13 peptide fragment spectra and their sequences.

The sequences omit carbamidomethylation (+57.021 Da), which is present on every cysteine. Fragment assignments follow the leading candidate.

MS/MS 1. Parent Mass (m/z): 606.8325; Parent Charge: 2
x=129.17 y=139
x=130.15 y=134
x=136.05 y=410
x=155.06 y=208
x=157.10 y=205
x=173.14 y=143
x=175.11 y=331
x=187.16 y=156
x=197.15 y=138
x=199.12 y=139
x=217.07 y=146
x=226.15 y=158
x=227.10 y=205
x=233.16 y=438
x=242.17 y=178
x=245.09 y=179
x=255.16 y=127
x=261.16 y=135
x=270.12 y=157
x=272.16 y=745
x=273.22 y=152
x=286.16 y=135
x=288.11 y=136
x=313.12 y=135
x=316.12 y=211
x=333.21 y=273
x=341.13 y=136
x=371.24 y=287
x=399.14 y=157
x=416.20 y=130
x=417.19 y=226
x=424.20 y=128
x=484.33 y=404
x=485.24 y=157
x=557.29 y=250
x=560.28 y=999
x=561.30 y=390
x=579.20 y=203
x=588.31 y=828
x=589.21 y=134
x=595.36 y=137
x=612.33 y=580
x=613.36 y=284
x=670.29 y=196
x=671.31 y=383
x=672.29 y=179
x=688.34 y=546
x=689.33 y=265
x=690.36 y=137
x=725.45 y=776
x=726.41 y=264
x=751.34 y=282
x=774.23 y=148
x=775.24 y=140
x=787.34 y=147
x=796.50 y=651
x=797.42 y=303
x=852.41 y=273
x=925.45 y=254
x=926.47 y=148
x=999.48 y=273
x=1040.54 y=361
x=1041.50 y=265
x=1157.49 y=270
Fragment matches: 155.06 b2-H2O, 157.10 y1-H2O, 173.14 b2, 175.11 y1, 255.16 y2-NH3, 270.12 b3-H2O, 272.16 y2, 288.11 b3, 371.24 y3, 399.14 b4-H2O, 417.19 b4, 484.33 y4, 485.24 y4 isotope, 595.36 y5-NH3, 612.33 y5, 613.36 y5 isotope, 725.45 y6, 726.41 y6 isotope, 796.50 y7, 797.42 y7 isotope, 925.45 y8, 926.47 y8 isotope, 1040.54 y9, 1041.50 y9 isotope
Top hit: ATDEALQIVPR
Assignment confidence: 99%
Chemical formula: C52H89N15O18
Explained intensity: 42%
Cleavages seen: 9 of 10
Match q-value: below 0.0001

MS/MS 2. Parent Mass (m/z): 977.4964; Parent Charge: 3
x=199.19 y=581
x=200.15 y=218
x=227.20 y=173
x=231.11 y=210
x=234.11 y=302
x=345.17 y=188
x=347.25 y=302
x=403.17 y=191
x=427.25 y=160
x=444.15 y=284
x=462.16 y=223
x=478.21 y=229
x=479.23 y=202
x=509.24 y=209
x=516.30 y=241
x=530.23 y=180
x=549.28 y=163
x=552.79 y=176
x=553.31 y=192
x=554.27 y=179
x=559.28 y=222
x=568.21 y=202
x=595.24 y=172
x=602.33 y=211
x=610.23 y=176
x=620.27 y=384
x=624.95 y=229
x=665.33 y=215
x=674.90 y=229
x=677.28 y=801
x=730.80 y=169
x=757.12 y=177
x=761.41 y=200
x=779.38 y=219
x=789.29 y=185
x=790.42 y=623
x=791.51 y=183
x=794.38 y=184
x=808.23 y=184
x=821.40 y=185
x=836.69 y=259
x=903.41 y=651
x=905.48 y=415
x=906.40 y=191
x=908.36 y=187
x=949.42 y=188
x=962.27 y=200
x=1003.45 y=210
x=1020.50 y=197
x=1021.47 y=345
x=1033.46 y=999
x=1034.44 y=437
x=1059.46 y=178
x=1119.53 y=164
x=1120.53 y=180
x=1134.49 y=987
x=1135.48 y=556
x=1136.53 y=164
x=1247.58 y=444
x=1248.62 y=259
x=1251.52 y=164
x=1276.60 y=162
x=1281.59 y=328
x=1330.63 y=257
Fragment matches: 199.19 a2, 227.20 b2, 234.11 y2, 347.25 y3, 444.15 y4-H2O, 462.16 y4, 553.31 b5-H2O, 568.21 b10++ or y12++, 620.27 y6, 674.90 b12++, 677.28 y7, 790.42 y8, 791.51 y8 isotope, 821.40 b7, 905.48 y9, 906.40 y9 isotope, 949.42 b8 or b17++, 1003.45 b9-NH3, 1020.50 b9, 1033.46 y11, 1034.44 y11 isotope, 1134.49 y12 or b10, 1247.58 b11, 1248.62 b11 isotope, 1281.59 y13, 1330.63 b12-H2O
Top hit: LIETNLHQANLTEATFTGADLGSADLSK
Assignment confidence: 99%
Chemical formula: C126H204N34O46
Explained intensity: 54%
Cleavages seen: 14 of 27
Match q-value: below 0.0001

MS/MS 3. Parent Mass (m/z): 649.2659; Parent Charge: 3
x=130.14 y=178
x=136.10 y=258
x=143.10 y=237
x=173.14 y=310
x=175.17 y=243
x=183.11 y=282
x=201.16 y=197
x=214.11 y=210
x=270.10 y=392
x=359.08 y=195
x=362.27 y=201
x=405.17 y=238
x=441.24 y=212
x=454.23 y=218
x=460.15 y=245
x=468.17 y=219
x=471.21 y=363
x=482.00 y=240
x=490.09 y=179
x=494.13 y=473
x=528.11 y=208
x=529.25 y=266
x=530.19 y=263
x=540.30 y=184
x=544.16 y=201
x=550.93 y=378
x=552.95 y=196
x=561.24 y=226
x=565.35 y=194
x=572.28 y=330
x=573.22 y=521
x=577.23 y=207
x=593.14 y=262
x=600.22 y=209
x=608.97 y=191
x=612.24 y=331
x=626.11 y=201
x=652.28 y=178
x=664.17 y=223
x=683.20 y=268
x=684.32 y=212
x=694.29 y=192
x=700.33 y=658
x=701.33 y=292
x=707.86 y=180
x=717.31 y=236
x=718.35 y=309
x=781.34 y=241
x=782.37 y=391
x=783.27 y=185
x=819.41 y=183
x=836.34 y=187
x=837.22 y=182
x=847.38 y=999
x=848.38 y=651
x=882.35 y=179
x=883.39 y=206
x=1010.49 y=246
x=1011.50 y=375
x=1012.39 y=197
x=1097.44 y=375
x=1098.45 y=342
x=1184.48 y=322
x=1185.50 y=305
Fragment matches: 494.13 y4, 550.93 b4, 593.14 y5, 664.17 b5, 694.29 y6, 781.34 y7, 836.34 y15++ or b7, 882.35 y8
Top hit: CDDCIGDEVTSTVAEM[Oxidation]K
Assignment confidence: 90%
Chemical formula: C75H124N20O34S3
Explained intensity: 12%
Cleavages seen: 7 of 16
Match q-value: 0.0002

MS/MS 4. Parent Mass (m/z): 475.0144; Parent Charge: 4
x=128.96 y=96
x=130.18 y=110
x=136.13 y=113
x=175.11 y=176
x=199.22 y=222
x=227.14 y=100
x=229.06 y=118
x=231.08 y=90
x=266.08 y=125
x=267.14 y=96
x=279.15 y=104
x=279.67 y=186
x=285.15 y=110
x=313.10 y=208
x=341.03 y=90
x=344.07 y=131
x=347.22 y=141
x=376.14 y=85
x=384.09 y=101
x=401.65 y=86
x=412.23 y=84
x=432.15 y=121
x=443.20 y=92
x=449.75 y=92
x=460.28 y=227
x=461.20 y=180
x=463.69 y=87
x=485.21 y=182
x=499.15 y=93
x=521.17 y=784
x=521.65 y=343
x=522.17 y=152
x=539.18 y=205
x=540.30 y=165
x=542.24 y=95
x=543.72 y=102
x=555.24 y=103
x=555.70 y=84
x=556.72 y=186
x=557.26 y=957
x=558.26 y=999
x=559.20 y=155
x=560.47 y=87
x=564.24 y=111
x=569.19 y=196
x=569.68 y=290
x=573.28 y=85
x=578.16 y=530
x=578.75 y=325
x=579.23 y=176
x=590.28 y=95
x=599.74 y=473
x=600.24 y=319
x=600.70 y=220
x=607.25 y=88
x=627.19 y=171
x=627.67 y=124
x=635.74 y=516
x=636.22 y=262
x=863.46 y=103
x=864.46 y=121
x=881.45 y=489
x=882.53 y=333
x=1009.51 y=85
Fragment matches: 175.11 y1, 199.22 a2, 227.14 b2, 279.15 y5++, 432.15 y11+++ or y8-H2O++, 443.20 y4-NH3, 460.28 y4, 557.26 y5, 881.45 y8, 882.53 y8 isotope, 1009.51 y9
Top hit: LLDDFFHKPNLPTAIR
Assignment confidence: 90%
Chemical formula: C89H137N23O23
Explained intensity: 22%
Cleavages seen: 6 of 15
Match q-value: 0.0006

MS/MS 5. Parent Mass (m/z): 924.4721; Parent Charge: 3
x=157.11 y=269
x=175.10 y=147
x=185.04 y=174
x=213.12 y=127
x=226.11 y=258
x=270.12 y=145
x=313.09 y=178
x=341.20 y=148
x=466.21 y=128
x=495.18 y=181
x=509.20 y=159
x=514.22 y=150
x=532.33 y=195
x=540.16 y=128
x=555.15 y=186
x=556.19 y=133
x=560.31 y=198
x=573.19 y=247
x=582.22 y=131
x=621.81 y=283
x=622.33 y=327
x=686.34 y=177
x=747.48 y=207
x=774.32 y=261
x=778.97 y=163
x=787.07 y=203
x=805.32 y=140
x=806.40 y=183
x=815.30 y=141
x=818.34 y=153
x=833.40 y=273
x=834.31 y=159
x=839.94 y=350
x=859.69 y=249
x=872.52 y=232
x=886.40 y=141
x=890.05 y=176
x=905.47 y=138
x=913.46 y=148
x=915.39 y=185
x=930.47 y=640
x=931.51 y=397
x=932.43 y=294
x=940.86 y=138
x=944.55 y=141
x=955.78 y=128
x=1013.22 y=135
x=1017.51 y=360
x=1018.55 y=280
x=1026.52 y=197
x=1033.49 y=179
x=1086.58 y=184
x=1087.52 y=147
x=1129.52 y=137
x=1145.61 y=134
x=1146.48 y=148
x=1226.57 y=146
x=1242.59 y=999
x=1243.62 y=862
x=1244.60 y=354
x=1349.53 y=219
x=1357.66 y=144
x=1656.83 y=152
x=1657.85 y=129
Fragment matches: 157.11 a2 or y1-H2O, 175.10 y1, 185.04 b2, 509.20 y9++ or b10++, 560.31 y5, 621.81 y11++, 833.40 y7, 834.31 y7 isotope, 913.46 y8-NH3, 930.47 y8, 931.51 y8 isotope, 1017.51 y9, 1018.55 y9 isotope, 1145.61 y10, 1242.59 y11, 1243.62 y11 isotope, 1357.66 y12
Top hit: ALPDGSTDLFVGAAVDPQSPSWSGLKR
Assignment confidence: 90%
Chemical formula: C123H191N33O40
Explained intensity: 40%
Cleavages seen: 9 of 26
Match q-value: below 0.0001

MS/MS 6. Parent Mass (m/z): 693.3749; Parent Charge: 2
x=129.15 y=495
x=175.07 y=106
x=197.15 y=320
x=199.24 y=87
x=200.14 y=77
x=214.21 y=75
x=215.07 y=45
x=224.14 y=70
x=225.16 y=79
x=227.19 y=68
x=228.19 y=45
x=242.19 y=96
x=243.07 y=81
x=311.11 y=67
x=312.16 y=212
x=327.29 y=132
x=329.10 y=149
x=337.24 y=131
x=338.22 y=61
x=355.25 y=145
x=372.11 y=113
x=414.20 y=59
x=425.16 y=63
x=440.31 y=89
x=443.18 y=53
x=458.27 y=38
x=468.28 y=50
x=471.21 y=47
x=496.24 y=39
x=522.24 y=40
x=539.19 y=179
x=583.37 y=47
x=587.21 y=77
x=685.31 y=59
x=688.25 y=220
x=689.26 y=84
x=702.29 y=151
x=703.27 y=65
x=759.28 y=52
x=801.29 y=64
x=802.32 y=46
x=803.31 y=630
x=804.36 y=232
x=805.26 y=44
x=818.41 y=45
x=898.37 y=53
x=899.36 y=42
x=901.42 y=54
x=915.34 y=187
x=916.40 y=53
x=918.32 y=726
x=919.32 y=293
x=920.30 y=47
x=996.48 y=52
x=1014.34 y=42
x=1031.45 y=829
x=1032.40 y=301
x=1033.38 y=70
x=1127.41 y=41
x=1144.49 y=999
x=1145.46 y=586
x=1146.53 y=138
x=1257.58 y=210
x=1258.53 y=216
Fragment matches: 175.07 y1, 214.21 a2, 224.14 b2-H2O, 225.16 b2-NH3, 242.19 b2, 327.29 a3, 337.24 b3-H2O, 355.25 b3, 425.16 y3, 440.31 a4, 468.28 b4, 522.24 y5-NH3, 539.19 y5, 583.37 b5, 702.29 y6, 703.27 y6 isotope, 803.31 y7, 804.36 y7 isotope, 901.42 y8-NH3, 918.32 y8, 919.32 y8 isotope, 1014.34 y9-NH3, 1031.45 y9, 1032.40 y9 isotope, 1127.41 y10-NH3, 1144.49 y10, 1145.46 y10 isotope, 1257.58 y11
Top hit: KIIIDTYGGYSR
Assignment confidence: 99%
Chemical formula: C63H100N16O19
Explained intensity: 64%
Cleavages seen: 9 of 11
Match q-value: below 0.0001

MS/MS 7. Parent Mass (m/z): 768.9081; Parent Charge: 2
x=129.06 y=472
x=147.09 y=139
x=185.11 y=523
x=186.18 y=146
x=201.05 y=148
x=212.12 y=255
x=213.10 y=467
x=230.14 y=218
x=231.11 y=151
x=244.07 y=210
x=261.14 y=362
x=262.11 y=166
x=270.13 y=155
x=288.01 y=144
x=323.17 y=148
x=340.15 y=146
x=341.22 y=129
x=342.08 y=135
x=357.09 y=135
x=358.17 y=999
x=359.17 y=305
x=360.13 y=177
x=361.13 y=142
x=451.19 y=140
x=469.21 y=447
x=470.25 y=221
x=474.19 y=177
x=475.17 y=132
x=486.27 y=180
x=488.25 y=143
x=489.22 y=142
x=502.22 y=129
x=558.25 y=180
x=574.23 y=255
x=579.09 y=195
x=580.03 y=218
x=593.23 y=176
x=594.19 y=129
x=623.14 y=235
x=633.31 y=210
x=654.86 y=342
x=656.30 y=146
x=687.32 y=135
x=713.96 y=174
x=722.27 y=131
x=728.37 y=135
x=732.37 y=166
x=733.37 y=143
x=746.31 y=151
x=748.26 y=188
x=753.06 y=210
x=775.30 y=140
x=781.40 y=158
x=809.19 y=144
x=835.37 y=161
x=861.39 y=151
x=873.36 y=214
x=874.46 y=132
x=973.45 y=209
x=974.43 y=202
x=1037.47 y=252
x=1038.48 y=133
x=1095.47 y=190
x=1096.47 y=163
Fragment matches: 129.06 y1-H2O, 147.09 y1, 185.11 a2, 213.10 b2, 244.07 y2-NH3, 261.14 y2, 340.15 y3-H2O, 358.17 y3, 359.17 y3 isotope, 469.21 y8++ or y4-NH3, 486.27 y4, 732.37 y6, 1037.47 y9, 1038.48 y9 isotope
Top hit: LVSSLTGM[Oxidation]FVQPNK
Assignment confidence: 99%
Chemical formula: C68H113N17O21S
Explained intensity: 36%
Cleavages seen: 7 of 13
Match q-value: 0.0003

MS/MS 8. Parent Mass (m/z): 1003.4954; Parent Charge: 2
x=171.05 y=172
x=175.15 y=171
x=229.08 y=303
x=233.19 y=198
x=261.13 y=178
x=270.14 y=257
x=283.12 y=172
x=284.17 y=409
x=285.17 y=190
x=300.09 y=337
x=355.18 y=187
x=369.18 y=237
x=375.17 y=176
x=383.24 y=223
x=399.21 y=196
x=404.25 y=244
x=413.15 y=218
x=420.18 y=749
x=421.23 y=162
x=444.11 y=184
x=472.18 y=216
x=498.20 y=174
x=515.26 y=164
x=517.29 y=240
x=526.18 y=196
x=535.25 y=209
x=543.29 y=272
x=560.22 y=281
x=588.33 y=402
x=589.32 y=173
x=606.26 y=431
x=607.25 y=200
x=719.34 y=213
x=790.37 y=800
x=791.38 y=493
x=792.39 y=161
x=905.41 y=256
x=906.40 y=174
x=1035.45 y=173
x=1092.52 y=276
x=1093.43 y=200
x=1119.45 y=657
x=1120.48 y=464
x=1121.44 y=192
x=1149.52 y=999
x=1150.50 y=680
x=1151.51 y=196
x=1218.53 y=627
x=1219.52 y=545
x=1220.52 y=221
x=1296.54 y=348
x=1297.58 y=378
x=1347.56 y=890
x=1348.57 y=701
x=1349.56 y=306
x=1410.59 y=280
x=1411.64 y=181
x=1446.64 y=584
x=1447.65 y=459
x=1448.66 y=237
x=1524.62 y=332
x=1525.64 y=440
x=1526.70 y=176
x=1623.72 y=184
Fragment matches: 175.15 y1, 233.19 a2, 261.13 b2, 375.17 b3, 420.18 y4, 421.23 y4 isotope, 472.18 b4-NH3, 535.25 y5, 543.29 b5-NH3, 560.22 b5, 606.26 y6, 607.25 y6 isotope, 719.34 y7, 790.37 y8, 791.38 y8 isotope, 905.41 y9, 906.40 y9 isotope, 1119.45 y11, 1120.48 y11 isotope, 1218.53 y12, 1219.52 y12 isotope, 1347.56 y13, 1348.57 y13 isotope, 1446.64 y14, 1447.65 y14 isotope
Top hit: FLNNAVEVDVDAIADSTGR
Assignment confidence: 99%
Chemical formula: C85H136N24O32
Explained intensity: 49%
Cleavages seen: 13 of 18
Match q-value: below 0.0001

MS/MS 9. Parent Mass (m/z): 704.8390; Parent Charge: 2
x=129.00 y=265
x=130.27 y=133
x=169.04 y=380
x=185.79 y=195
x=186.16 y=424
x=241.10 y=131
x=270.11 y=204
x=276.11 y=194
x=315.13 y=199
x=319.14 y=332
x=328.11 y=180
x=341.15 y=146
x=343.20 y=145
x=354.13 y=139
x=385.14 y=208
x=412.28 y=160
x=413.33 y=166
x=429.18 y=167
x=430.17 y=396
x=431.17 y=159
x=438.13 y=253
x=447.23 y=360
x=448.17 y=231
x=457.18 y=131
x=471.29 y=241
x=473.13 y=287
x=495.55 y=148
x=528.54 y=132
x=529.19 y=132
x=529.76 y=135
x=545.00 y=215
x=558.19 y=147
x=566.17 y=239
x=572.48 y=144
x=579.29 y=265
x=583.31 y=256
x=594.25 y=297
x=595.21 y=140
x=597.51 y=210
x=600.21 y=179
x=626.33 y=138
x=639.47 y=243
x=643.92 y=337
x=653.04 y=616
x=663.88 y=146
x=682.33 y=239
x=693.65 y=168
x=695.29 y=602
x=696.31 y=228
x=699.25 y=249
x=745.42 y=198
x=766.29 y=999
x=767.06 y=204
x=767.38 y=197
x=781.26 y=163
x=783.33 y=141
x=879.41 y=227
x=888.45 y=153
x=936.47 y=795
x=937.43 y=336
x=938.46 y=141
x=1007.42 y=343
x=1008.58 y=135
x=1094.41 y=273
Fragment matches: 129.00 y1-H2O, 169.04 b2-NH3, 186.16 b2, 315.13 b3, 319.14 y3, 385.14 b4-NH3, 429.18 y4-H2O, 430.17 y4-NH3, 431.17 y4-NH3 isotope, 447.23 y4, 473.13 b5, 594.25 y5, 595.21 y5 isotope, 626.33 b7-NH3, 695.29 y6, 766.29 y7, 879.41 y8, 936.47 y9, 937.43 y9 isotope, 1007.42 y10, 1008.58 y10 isotope, 1094.41 y11
Top hit: GQESAGIATFQGDK
Assignment confidence: 99%
Chemical formula: C59H93N17O23
Explained intensity: 47%
Cleavages seen: 10 of 13
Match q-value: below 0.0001

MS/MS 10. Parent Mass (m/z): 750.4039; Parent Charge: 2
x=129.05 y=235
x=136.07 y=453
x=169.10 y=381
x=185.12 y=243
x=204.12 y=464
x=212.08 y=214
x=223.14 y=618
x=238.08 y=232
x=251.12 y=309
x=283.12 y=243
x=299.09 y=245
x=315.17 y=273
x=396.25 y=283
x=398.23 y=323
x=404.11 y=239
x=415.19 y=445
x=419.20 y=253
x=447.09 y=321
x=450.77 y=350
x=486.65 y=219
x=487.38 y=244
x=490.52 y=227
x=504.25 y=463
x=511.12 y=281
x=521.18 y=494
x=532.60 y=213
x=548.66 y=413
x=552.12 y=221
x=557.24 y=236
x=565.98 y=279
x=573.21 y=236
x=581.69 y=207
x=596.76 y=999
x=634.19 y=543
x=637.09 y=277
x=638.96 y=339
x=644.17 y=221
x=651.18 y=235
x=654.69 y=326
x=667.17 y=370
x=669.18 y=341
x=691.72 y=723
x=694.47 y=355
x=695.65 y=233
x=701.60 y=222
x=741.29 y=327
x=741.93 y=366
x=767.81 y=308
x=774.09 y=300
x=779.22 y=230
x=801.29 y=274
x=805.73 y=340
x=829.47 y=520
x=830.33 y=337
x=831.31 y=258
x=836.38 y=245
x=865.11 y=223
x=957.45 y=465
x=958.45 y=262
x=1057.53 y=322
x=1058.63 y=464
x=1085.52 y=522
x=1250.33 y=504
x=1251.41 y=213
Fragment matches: 129.05 a1 or y1-H2O, 204.12 y2, 238.08 b2-H2O, 415.19 y4, 557.24 y10++, 741.29 parent-H2O++, 829.47 b7, 830.33 b7 isotope, 957.45 b8, 958.45 b8 isotope, 1085.52 b9
Top hit: RVMESLIQQPNGK
Assignment confidence: 90%
Chemical formula: C63H110N20O20S
Explained intensity: 19%
Cleavages seen: 5 of 12
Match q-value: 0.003

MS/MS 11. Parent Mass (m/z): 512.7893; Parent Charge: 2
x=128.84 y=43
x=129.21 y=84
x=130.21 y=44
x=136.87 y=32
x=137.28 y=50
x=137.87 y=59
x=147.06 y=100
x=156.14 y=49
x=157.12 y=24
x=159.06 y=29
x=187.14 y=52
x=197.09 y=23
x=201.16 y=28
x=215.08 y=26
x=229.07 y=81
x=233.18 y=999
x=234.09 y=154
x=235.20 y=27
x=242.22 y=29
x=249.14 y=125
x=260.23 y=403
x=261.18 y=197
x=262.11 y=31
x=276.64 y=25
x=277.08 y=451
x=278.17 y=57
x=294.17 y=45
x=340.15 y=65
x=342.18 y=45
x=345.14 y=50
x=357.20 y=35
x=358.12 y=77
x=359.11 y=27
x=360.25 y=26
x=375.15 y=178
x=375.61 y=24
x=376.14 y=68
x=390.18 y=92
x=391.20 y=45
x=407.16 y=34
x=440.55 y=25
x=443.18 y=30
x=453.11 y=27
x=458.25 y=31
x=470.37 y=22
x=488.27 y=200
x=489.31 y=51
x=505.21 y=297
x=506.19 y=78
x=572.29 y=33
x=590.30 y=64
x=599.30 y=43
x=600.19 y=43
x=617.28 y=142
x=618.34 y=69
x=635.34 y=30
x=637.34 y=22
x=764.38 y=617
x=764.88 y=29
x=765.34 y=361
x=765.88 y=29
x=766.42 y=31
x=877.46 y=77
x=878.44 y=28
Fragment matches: 129.21 y1-H2O, 147.06 y1, 233.18 a2, 242.22 y2-H2O, 260.23 y2, 357.20 y3-H2O, 358.12 y3-NH3, 359.11 y3-NH3 isotope, 375.15 y3, 390.18 b3-H2O, 488.27 y4, 489.31 y4 isotope, 599.30 y5-H2O, 617.28 y5, 618.34 y5 isotope, 764.38 y6, 877.46 y7, 878.44 b7
Top hit: FIFEIDLK
Assignment confidence: 99%
Chemical formula: C51H77N9O13
Explained intensity: 51%
Cleavages seen: 7 of 7
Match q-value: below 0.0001

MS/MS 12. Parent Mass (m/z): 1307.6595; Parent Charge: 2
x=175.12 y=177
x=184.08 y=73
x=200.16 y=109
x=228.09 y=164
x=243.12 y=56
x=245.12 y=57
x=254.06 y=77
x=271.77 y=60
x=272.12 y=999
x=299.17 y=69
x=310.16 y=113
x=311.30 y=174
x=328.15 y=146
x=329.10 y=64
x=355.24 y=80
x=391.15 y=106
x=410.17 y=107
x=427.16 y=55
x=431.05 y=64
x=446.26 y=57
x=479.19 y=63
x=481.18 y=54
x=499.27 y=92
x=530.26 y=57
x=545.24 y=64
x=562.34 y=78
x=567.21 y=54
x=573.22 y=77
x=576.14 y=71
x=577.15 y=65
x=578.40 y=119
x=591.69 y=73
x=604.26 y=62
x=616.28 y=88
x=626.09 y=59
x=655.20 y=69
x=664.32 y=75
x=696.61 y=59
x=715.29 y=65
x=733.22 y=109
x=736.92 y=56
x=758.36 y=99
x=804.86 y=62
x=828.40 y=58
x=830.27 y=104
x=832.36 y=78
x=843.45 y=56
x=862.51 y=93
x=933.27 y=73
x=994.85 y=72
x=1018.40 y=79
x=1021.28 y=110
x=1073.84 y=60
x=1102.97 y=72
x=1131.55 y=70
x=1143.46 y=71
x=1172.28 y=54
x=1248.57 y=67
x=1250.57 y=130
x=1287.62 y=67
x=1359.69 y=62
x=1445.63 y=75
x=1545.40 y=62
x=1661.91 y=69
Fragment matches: 175.12 y1, 200.16 b2, 254.06 y2-H2O, 272.12 y2, 310.16 b3-H2O, 328.15 b3, 410.17 b4-NH3, 427.16 b4, 562.34 a5, 573.22 b5-NH3, 843.45 b8-H2O, 1250.57 y12
Top hit: QAQVYLASPYTAAASALTGYVTDPR
Assignment confidence: 90%
Chemical formula: C117H180N30O38
Explained intensity: 35%
Cleavages seen: 6 of 24
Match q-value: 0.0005

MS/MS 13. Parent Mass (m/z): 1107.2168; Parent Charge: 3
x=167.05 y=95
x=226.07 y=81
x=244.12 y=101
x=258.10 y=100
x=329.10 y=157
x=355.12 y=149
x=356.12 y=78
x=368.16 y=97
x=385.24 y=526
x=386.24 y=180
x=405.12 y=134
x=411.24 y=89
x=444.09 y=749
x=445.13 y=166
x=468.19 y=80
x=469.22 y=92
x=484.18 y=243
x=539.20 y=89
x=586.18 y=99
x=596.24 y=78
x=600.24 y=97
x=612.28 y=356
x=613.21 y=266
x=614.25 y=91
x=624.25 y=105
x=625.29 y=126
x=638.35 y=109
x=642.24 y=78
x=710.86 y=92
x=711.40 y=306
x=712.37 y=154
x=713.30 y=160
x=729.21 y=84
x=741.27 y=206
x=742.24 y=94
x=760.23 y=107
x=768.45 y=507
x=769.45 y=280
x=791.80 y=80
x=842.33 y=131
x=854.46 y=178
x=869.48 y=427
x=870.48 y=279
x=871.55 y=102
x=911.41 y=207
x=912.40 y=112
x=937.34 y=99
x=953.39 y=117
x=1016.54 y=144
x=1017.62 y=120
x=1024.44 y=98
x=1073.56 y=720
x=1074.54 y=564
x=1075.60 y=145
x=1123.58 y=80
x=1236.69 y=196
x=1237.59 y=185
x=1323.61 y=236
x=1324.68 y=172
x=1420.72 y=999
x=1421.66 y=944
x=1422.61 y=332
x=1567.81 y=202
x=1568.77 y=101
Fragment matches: 368.16 y3-NH3, 385.24 y3, 386.24 y3 isotope, 484.18 y4, 586.18 a6, 596.24 b6-H2O, 612.28 y5, 710.86 y13++, 711.40 y6, 712.37 y6 isotope, 768.45 y7, 769.45 y7 isotope, 869.48 y8, 870.48 y8 isotope, 911.41 b9, 912.40 b9 isotope, 1016.54 y9, 1024.44 b10, 1073.56 y10, 1074.54 y10 isotope, 1123.58 b11, 1236.69 y11, 1237.59 y11 isotope, 1323.61 y12, 1324.68 y12 isotope, 1420.72 y13, 1421.66 y13 isotope, 1567.81 y14, 1568.77 y14 isotope
Top hit: GLPACDPTVLVQEENEFPSYGFTGVQVPIR
Assignment confidence: 99%
Chemical formula: C149H227N37O47S
Explained intensity: 63%
Cleavages seen: 15 of 29
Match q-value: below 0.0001

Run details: Sample: Trichodesmium erythraeum IMS101. Conditions of this sample: strain: IMS101. Protein digestion was performed with trypsin. The mass spectrometer used for acquisition was Orbitrap Fusion. Low-resolution MS/MS; allow 0.5 m/z on fragment masses.